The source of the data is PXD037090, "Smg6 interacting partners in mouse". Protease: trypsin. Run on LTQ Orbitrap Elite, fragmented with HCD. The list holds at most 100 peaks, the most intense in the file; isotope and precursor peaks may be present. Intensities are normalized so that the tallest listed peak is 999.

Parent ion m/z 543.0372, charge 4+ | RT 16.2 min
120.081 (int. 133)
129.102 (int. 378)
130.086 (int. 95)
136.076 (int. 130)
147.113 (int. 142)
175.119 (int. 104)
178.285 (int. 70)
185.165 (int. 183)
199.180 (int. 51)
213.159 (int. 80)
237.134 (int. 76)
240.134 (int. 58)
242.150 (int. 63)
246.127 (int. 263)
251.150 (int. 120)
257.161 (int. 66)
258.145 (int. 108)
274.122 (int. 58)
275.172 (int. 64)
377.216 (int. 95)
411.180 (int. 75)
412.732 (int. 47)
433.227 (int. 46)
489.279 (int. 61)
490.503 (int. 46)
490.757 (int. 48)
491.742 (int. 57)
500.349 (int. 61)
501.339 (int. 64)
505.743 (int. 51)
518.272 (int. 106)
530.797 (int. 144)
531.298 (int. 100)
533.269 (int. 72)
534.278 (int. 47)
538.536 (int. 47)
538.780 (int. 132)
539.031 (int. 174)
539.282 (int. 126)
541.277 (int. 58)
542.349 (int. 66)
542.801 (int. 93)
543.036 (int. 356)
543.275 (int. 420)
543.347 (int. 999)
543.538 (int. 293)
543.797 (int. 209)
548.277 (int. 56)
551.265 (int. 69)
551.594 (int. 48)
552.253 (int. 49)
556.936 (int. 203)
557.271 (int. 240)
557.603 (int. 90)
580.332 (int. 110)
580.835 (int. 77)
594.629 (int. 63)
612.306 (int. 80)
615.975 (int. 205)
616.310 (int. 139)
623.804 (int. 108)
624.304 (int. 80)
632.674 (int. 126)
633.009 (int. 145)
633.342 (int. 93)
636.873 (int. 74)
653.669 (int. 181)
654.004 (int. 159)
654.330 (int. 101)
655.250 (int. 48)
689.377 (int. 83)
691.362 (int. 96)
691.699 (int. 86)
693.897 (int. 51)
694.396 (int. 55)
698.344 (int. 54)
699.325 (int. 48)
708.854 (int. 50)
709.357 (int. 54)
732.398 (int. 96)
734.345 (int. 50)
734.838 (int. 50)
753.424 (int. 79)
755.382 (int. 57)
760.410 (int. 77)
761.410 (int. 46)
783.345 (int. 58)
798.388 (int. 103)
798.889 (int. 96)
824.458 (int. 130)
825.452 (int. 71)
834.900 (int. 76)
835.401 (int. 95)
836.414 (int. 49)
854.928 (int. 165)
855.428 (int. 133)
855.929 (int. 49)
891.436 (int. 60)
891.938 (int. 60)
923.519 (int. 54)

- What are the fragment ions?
  y1 +K = 147.11; y2 +Q = 275.17; y4 +LI = 501.34; y6 +HD = 753.42; y6^2 = 377.22; y7 +A = 824.46; y7^2 = 412.73; y9^2 +HV = 530.80; y10^2 +V = 580.33; y11^2 +L = 636.87; y12^2 +N = 693.90; y16^3 = 632.67; b2 +C(+57.02)L = 274.12; b3 +H = 411.18; b5 +ED = 655.25; b6 +K = 783.35; b8^2 +NL = 505.74; b10^2 +VH = 623.80; b12^2 +VA = 708.85; b14^2 +HD = 834.90; b14^3 = 556.94; b15^2 +L = 891.44; b15^3 = 594.63; y1-18 = 129.10; y1-17 = 130.09; y2-18 = 257.16; y2-17 = 258.15; a2 = 246.13; p-18^4 = 538.54; p-17^4 = 538.78; p^4 = 543.04; y9^2 13C = 531.30; p-17^4 13C = 539.03; p-17^4 13C2 = 539.28; b14^3 13C = 557.27; b14^3 13C2 = 557.60; y10^2 13C = 580.84; b10^2 13C = 624.30; y16^3 13C = 633.01; y16^3 13C2 = 633.34; y12^2 13C = 694.40; b12^2 13C = 709.36; b14^2 13C = 835.40; b15^2 13C = 891.94

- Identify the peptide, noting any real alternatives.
  C(+57.02)LHEDKNLVHVAHDLIQK
Posterior probability: 0.99

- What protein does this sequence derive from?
  Protein FAM118B (Fam118b, Q8C569), residues 93 to 110.

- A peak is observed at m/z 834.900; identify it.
  Ion b14^2 is the peak at m/z 834.900: the first 14 residues (CLHEDKNLVHVAHD), charge 2+.

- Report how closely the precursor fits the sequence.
  Calculated m/z: 543.0363; error: +1.7 ppm.